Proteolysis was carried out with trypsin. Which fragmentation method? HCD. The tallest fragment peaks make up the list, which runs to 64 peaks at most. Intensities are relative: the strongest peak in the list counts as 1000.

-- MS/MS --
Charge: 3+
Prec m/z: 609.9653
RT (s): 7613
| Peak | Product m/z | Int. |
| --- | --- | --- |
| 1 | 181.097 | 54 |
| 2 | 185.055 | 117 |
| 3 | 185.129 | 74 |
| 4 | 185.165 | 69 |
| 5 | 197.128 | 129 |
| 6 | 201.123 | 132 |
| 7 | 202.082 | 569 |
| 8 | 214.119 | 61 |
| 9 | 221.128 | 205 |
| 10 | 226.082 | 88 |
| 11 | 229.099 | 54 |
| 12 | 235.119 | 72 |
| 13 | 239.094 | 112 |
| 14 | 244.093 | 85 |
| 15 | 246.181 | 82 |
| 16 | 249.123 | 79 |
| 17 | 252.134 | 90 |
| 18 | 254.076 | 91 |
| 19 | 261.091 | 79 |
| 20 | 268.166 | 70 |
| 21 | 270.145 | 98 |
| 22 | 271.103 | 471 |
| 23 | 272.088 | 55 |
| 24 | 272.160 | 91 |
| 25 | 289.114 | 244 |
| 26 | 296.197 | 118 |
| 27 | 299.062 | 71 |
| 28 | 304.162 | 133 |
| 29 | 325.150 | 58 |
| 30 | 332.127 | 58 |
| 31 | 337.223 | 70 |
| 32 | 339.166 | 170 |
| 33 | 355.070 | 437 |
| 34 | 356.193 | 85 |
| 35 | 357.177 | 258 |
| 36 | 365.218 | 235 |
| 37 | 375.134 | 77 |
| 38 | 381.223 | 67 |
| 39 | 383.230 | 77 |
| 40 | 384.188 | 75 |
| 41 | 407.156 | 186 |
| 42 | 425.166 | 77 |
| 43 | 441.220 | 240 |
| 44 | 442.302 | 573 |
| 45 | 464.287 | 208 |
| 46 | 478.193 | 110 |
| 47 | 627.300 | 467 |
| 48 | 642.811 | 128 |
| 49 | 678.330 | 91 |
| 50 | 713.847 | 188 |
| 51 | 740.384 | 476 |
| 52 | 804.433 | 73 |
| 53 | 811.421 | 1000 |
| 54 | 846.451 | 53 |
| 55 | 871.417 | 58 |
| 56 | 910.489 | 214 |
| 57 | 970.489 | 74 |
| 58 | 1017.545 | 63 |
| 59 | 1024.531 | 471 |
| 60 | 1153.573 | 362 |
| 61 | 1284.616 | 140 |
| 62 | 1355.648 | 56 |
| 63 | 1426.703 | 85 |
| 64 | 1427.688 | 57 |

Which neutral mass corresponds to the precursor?
Applying (m/z − 1.00728) × 3 yields 1826.874 Da.

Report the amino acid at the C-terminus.
Arginine (R)

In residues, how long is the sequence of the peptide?
The peptide has 16 residues.

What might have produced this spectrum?
SNSIAAMENVALWHER, very high, 99%

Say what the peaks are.
y2+ +ER (304.162); y3+ +H (441.220); y4+ +W (627.300); y5+ +L (740.384); y6+ +A (811.421); y7+ +V (910.489); y8+ +N (1024.531); y9+ +E (1153.573); y10+ +M (1284.616); y10++ (642.811); y11+ +A (1355.648); y11++ (678.330); y12++ +A (713.847); b2+ +SN (202.082); b3+ +S (289.114); b2-NH3+ (185.055); b3-H2O+ (271.103); b3-NH3+ (272.088); b4-H2O+ (384.188); internal IA (185.129); internal SI (201.123); internal NV (214.119); internal EN-H2O (226.082); internal EN (244.093); internal ME (261.091); internal SIA (272.160); internal AME (332.127); internal MEN (375.134)

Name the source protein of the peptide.
Adenylosuccinate lyase (purB, Q8KDQ6), residues 286 to 301.

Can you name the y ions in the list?
y2, y3, y4, y5, y6, y7, y8, y9, y10, y11 and y12.

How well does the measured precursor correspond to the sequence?
With a calculated m/z of 609.9651, the error comes to +0.4 ppm.